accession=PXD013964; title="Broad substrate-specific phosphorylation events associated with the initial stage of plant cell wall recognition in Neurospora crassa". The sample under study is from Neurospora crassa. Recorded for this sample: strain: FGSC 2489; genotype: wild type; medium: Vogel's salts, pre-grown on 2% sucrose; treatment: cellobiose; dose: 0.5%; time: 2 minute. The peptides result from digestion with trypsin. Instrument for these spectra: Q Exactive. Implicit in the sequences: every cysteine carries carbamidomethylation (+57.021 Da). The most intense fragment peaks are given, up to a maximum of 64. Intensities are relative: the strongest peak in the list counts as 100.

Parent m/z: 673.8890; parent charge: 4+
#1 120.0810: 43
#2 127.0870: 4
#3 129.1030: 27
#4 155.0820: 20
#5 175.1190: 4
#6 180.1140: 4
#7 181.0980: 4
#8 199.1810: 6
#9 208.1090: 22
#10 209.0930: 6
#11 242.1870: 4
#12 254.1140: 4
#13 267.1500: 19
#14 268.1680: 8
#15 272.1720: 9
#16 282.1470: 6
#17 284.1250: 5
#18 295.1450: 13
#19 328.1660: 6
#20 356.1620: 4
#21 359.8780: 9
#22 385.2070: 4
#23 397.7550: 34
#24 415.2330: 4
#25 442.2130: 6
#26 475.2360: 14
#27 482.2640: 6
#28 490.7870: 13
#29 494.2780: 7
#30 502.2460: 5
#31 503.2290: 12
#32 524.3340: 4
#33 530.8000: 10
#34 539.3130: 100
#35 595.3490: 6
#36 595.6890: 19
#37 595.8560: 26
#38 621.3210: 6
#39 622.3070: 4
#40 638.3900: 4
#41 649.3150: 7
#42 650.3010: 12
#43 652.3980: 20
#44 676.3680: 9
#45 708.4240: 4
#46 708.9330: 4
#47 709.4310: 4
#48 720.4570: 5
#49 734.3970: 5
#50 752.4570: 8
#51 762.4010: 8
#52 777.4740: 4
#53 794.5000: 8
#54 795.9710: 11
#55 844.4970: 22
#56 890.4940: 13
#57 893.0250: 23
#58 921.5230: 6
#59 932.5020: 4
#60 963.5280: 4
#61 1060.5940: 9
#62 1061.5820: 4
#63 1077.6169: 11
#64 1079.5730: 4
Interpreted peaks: y10++ 539.3130, immonium F 120.0810, y7++ 397.7550, y11++ 595.8560, y17++ 893.0250, y16++ 844.4970, b2-H2O 208.1090, y12++ 652.3980, int(PG) 155.0820, int(FF-CO) 267.1500, y17+++ 595.6890, b7-H2O 890.4940, int(FF) 295.1450, y9++ 490.7870, b5-NH3 650.3010, b4-NH3 503.2290, y10 1077.6169, y15++ 795.9710, y10-NH3++ 530.8000, y10+++ 359.8780, y2 272.1720, y10-NH3 1060.5940, y7 794.5000, b6-H2O 762.4010, int(LPG) 268.1680, y14++ 752.4570, b8-H2O++ 494.2780, b5-H2O 649.3150, int(FFF) 442.2130, b2-NH3 209.0930, int(PPSSI) 482.2640, int(PPSSII) 595.3490, int(PPS) 282.1470, y6-NH3 720.4570, int(PGE) 284.1250, b4-H2O 502.2460, y7-NH3 777.4740, y1 175.1190, int(PG-CO) 127.0870, int(LK) 242.1870, y4-NH3 524.3340, y13++ iso1 709.4310, b3-NH3 356.1620, y13++ 708.9330, y18+++ 638.3900, int(PSSI) 385.2070
Sequences that fit:
1. QPFFFLKPPSSIILPGEGPVIRPR (99%)
Elemental formula: C130H202N32O30 | Theoretical neutral mass: 2691.5265 Da | Matched intensity: 83% | Protein's organism: Neurospora crassa | Neutral mass: 2691.527 Da | Residues whose order the peaks leave open: Q1-L6, G16-E17, G18-R22